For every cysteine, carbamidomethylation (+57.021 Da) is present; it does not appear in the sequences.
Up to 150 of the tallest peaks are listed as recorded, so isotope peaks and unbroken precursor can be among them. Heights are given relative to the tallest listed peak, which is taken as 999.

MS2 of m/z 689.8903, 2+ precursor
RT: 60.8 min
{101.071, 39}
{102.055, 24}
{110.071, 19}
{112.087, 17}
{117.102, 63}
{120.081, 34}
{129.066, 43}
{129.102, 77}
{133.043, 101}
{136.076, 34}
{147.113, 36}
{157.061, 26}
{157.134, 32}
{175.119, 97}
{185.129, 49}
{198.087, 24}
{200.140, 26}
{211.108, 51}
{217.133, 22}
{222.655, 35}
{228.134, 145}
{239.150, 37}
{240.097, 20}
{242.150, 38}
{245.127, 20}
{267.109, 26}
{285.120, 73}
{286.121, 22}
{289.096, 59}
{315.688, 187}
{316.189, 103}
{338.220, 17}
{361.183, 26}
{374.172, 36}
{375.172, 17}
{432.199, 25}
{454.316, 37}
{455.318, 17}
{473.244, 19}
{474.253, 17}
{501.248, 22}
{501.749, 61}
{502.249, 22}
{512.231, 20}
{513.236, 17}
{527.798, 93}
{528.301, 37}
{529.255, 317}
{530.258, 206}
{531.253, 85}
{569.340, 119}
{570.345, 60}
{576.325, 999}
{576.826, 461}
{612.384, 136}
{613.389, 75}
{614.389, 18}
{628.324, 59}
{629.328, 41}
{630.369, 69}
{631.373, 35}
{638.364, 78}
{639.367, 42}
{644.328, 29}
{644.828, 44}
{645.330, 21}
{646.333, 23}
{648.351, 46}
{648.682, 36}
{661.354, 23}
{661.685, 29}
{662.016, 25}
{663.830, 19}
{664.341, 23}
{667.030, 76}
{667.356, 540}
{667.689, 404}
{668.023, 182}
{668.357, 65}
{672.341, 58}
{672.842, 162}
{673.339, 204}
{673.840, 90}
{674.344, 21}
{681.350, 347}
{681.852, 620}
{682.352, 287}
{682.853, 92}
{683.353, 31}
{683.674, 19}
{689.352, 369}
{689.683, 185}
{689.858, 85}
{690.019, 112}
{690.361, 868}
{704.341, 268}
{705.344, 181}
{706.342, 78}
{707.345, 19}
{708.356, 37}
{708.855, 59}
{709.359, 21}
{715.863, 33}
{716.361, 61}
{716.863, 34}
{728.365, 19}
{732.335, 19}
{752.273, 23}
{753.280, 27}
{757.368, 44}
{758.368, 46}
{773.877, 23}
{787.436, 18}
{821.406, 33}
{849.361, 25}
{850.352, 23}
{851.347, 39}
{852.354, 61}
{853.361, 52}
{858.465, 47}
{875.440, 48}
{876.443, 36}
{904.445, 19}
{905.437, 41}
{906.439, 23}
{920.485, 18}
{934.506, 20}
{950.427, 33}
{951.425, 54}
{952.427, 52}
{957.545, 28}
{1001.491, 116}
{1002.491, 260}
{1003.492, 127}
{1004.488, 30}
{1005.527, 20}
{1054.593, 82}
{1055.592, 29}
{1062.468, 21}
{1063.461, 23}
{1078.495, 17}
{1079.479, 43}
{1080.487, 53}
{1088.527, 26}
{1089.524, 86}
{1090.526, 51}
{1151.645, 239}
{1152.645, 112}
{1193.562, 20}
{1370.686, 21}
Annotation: 147.113 = y1+; 787.436 = y7+; 858.465 = y8+; 957.545 = y9+; 1054.593 = y10+; 527.798 = y10++; 1151.645 = y11+; 576.325 = y11++; 228.134 = b2+; 920.485 = b9+; 129.102 = y1-H2O+; 211.108 = b2-NH3+; 200.140 = a2+; 101.071 = imm. Q; 528.301 = y10++ isotope; 576.826 = y11++ isotope; 1055.592 = y10+ isotope; 1152.645 = y11+ isotope
Suggested sequence: VQPPVADVNQLAK (90%)
Formula: C61H103N17O19; Monoisotopic mass: 1377.7616 Da; Mass error: +3.2 ppm; Cleavages seen: 7 of 12; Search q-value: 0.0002; Stretches of unproven order: V1-Q2, D7-N9, Q10-A12

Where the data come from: Conditions of this sample: material: tempeh; extract: SDS lysate, S-Trap tryptic peptides. Proteolysis: trypsin. Acquired on Orbitrap Exploris 480 with HCD.